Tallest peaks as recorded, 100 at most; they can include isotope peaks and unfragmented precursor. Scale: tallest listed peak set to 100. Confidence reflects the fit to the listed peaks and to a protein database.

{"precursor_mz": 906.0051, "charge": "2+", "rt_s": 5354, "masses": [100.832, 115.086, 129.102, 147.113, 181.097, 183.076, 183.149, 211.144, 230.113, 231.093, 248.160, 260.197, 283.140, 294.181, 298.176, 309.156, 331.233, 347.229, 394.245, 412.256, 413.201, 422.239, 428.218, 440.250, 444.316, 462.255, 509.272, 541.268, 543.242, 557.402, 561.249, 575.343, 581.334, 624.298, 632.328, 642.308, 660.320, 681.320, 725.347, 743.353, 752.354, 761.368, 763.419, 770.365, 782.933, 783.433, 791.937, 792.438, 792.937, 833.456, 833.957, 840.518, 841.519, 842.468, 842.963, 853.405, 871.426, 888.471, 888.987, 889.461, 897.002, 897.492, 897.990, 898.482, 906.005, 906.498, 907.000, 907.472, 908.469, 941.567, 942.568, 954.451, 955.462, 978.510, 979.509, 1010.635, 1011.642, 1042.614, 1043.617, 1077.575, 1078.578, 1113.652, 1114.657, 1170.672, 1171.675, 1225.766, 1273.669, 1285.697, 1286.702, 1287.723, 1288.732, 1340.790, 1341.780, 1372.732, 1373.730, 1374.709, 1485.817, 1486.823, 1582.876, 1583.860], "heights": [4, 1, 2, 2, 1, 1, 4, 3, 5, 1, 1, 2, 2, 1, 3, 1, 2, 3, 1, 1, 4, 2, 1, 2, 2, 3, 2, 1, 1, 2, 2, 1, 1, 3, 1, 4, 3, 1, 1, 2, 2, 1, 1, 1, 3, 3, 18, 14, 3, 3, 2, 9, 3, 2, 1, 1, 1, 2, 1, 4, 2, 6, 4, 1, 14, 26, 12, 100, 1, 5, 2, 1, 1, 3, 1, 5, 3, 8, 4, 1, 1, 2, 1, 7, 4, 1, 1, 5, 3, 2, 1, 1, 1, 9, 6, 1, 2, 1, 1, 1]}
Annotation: parent-H2O^2 at 897.00 | parent-NH3^2 at 897.49 | parent-NH3^2 M+1 at 897.99 | parent^2 at 906.01 | y10 at 1010.64 | y10 M+1 at 1011.64 | y12 at 1225.77 | y13 at 1340.79
Interpretation: ENNLDSKPIIALLAGSR (confidence 90%)
Theoretical neutral mass: 1809.9949 Da
Error: +0.4 ppm
Bonds covered: 3 of 16
Protein: Lipid-A-disaccharide synthase (lpxB, A0A414L3E6)
Residues: 185-201
Protein's organism: Bacteroides intestinalis
Observed mass: 1809.996 Da

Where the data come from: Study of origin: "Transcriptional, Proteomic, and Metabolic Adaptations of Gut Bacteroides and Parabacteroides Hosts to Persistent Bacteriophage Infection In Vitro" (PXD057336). Pellets and lyophilized supernatants were lysed in SDS/TEAB, reduced with DTT, alkylated with IAA and trypsin-digested on S-Trap columns. 1D nanoLC-MS/MS ran on a 75 cm C18 column with a 140 min gradient on an Orbitrap Exploris 480, top-15 DDA. The digestion used trypsin. The measurements used Orbitrap Exploris 480 as the mass spectrometer and HCD for fragmentation.